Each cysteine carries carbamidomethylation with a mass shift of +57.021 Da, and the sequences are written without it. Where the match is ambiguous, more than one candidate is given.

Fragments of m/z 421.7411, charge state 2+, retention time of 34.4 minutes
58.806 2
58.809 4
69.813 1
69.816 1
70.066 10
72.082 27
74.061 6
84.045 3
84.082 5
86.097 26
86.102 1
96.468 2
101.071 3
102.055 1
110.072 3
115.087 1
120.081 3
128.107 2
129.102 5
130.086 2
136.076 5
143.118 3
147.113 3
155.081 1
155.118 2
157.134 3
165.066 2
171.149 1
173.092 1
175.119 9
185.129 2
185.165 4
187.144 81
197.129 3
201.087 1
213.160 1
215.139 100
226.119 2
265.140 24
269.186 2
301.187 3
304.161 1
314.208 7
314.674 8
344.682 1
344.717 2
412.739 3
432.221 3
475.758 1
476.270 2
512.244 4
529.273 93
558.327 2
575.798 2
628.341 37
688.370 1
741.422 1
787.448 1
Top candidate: TLVPQER (0.99)
Modified residues: none
Theoretical neutral mass: 841.4658 Da
Mass error: +2.2 ppm
Bonds covered: 6 of 6
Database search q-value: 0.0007
Protein: Lam-3 (WBGene00109058, A0A2A6BM23)
Taxon: Pristionchus pacificus
Order not fixed by the main ion series: none
Ion assignments: y1 at 175.119, y2 at 304.161, y3 at 432.221, y4 at 529.273, y4²⁺ at 265.140, y5 at 628.341, y5²⁺ at 314.674, y6 at 741.422, b2 at 215.139, b3 at 314.208, y4-NH3 at 512.244, b2-H2O at 197.129, a1 at 74.061, a2 at 187.144, precursor-H2O²⁺ at 412.739, internal-LV-CO at 185.165, internal-LV at 213.160, internal-PQ at 226.119, P immonium at 70.066, V immonium at 72.082, E-H2O immonium at 84.045, L/I immonium at 86.097, Q immonium at 101.071, E immonium at 102.055

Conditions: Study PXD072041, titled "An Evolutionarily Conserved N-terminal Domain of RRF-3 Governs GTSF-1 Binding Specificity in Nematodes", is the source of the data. The study's record names Caenorhabditis briggsae and Pristionchus pacificus. Sample conditions: material: whole animals (gravid adults); genotype: wild type; treatment: IgG control (rabbit IgG); time: adult; extract: immunoprecipitation. The digest was prepared with trypsin. Instrument: Q Exactive Plus (fragmentation by HCD).